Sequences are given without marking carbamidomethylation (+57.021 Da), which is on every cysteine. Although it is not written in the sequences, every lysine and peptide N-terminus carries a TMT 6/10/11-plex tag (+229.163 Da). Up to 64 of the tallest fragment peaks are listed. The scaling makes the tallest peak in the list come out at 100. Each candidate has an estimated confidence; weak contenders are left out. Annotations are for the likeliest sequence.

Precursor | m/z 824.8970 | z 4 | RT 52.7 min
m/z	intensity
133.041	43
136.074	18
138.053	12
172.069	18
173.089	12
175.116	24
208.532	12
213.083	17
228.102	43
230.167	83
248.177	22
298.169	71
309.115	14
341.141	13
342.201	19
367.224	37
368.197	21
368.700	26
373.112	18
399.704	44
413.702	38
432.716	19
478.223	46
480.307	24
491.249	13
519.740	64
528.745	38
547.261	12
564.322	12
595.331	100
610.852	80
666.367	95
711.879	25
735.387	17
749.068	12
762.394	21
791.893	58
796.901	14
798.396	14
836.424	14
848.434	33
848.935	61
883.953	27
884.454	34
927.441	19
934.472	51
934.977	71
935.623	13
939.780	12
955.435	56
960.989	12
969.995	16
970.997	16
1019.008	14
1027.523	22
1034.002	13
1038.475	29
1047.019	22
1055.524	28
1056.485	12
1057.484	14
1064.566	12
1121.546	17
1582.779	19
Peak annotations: 175.116: y(1) +R, 491.249: y(4) +TTN, 762.394: y(7) +GTL, 610.852: y(9)(2+) +KT, 711.879: y(11)(2+) +SD, 1582.779: y(12) +C, 791.893: y(12)(2+), 848.434: y(13)(2+) +I, 883.953: y(14)(2+) +A, 934.472: y(15)(2+) +T, 969.995: y(16)(2+) +A, 1055.524: y(18)(2+) +GN, 367.224: b(1) +H, 480.307: b(2) +L, 595.331: b(3) +D, 298.169: b(3)(2+), 666.367: b(4) +A, 413.702: b(5)(2+) +C, 955.435: b(6) +E, 478.223: b(6)(2+), 1056.485: b(7) +T, 528.745: b(7)(2+), 960.989: y(16)-H2O(2+), 1047.019: y(18)-NH3(2+), 1038.475: b(7)-H2O, 519.740: b(7)-H2O(2+), 927.441: a(6), 172.069: internal GN, 173.089: internal AT, 133.041: immonium C(cam), 230.167: tag ion, 848.935: y(13)(2+) M+1, 884.454: y(14)(2+) M+1, 934.977: y(15)(2+) M+1, 1057.484: b(7) M+1
Top candidate: HLDACETMGNATAICSDKTGTLTTNR [99%]
Mods: only the fixed ones
Elemental formula: C128[13C]8H228N38[15N]2O48S3
Calculated monoisotopic mass: 3295.6001 Da
Error: -12.5 ppm
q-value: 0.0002
Precursor neutral mass: 3295.559 Da

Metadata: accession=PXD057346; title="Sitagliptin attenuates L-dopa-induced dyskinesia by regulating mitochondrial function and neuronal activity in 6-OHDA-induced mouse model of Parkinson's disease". Sampled organism(s): Mus musculus. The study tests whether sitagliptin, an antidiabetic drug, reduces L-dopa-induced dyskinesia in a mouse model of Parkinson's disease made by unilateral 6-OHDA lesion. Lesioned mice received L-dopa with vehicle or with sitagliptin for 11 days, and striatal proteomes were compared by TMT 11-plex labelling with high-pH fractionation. The sample: run type: fraction series; material: striatum; mixed conditions: vehicle + L-dopa and sitagliptin + L-dopa; fraction: fraction 11. The peptides come from proteins digested with trypsin. Acquisition: HCD on Orbitrap Exploris 240.